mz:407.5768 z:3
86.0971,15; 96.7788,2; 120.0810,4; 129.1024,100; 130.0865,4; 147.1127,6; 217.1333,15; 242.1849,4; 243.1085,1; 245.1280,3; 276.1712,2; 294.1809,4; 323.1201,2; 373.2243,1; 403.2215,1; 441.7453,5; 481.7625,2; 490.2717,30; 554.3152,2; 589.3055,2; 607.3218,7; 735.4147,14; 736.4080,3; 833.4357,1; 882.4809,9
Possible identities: {"IKPFKNQAFK": 0.99}
Mods: none
Molecular formula: C59H93N15O13
Monoisotopic mass: 1219.7077 Da
Precursor error: +0.7 ppm
Intensity explained: 95%
Bonds covered: 7 of 9
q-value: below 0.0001
Protein match: Alkyl hydroperoxide reductase C (ahpC, P0AE10)
Position in protein: 8-17
Identified fragments:
86.0971,15 [L/I immonium]; 96.7788,2 [unknown]; 120.0810,4 [F immonium]; 129.1024,100 [y1-H2O]; 130.0865,4 [y1-NH3]; 147.1127,6 [y1]; 217.1333,15 [internal PF-CO]; 242.1849,4 [b2]; 243.1085,1 [internal NQ]; 245.1280,3 [internal PF]; 276.1712,2 [y2-H2O]; 294.1809,4 [y2]; 323.1201,2 [unknown]; 373.2243,1 [internal KPF]; 403.2215,1 [unknown]; 441.7453,5 [y7 2+]; 481.7625,2 [y8-NH3 2+]; 490.2717,30 [y8 2+]; 554.3152,2 [y9 2+]; 589.3055,2 [unknown]; 607.3218,7 [y5]; 735.4147,14 [y6]; 736.4080,3 [unknown]; 833.4357,1 [unknown]; 882.4809,9 [y7]

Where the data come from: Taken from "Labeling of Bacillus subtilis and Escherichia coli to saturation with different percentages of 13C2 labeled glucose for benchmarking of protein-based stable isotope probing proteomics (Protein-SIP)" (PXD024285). Species listed for the study: Escherichia coli and Bacillus subtilis subsp. subtilis 6051-HGW. Sample details: strain: K12; material: cells; medium: M9 minimal medium with glucose; treatment: glucose-2-13C labeling; dose: 0% 13C2 glucose (natural abundance). Digestion was done with trypsin. The measurements used Q Exactive Plus as the mass spectrometer and HCD for fragmentation.